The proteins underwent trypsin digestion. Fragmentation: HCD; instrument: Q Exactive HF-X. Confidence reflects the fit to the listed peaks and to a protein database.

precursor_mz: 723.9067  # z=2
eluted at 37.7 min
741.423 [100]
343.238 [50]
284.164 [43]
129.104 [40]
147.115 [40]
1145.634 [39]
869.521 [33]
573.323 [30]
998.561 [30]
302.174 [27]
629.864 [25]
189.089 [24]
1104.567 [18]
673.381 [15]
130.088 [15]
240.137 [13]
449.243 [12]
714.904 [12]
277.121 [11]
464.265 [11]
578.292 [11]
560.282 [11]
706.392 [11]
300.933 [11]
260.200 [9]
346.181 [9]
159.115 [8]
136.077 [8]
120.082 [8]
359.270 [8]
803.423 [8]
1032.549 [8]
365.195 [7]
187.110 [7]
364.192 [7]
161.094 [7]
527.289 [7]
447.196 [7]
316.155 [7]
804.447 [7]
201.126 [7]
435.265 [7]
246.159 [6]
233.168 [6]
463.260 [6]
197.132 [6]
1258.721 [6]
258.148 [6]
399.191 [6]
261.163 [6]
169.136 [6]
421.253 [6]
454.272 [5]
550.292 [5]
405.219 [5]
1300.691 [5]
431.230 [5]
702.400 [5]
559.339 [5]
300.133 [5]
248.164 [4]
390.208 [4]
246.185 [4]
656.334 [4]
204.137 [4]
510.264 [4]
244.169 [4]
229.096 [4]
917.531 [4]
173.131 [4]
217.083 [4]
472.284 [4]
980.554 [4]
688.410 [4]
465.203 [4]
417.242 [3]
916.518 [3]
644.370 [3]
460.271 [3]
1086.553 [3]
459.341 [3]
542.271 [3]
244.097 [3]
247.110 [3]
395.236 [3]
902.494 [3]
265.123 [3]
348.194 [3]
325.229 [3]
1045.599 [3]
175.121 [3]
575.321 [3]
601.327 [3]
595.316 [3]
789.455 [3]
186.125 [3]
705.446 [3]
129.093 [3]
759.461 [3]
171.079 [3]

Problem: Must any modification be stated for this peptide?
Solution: No modification to report.

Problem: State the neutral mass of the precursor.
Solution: That works out to 1445.799 Da: (m/z − 1.00728) × 2.

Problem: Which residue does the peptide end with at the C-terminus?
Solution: Lysine, symbol K.

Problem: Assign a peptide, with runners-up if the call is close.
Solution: TSIFEKPATEPVK - 0.99

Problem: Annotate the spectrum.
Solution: 147.115 = y1+ | 246.185 = y2+ | 343.238 = y3+ | 472.284 = y4+ | 644.370 = y6+ | 741.423 = y7+ | 869.521 = y8+ | 435.265 = y8++ | 998.561 = y9+ | 1145.634 = y10+ | 1258.721 = y11+ | 629.864 = y11++ | 673.381 = y12++ | 189.089 = b2+ | 302.174 = b3+ | 449.243 = b4+ | 578.292 = b5+ | 706.392 = b6+ | 1104.567 = b10+ | 1300.691 = b12+ | 129.104 = y1-H2O+ | 130.088 = y1-NH3+ | 325.229 = y3-H2O+ | 454.272 = y4-H2O+ | 980.554 = y9-H2O+ | 171.079 = b2-H2O+ | 284.164 = b3-H2O+ | 431.230 = b4-H2O+ | 560.282 = b5-H2O+ | 1086.553 = b10-H2O+ | 161.094 = a2+ | 421.253 = a4+ | 550.292 = a5+ | 714.904 = precursor-H2O++ | 169.136 = int PV-CO | 173.131 = int SI-CO | 197.132 = int PV | 201.126 = int SI | 233.168 = int IF-CO | 240.137 = int EK-H2O | 258.148 = int EK | 261.163 = int IF | 277.121 = int FE | 348.194 = int SIF | 390.208 = int IFE | 399.191 = int PATE | 405.219 = int FEK | 595.316 = int PATEPV | 120.082 = imm(F)

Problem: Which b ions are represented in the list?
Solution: b2, b3, b4, b5, b6, b10 and b12.

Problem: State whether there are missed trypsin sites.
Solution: It has none.

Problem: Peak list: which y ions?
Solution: y1, y2, y3, y4, y6, y7, y8, y9, y10, y11 and y12.

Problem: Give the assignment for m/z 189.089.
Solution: At m/z 189.089 the ion is b2+, which denotes the first 2 residues (TS), charge 1+.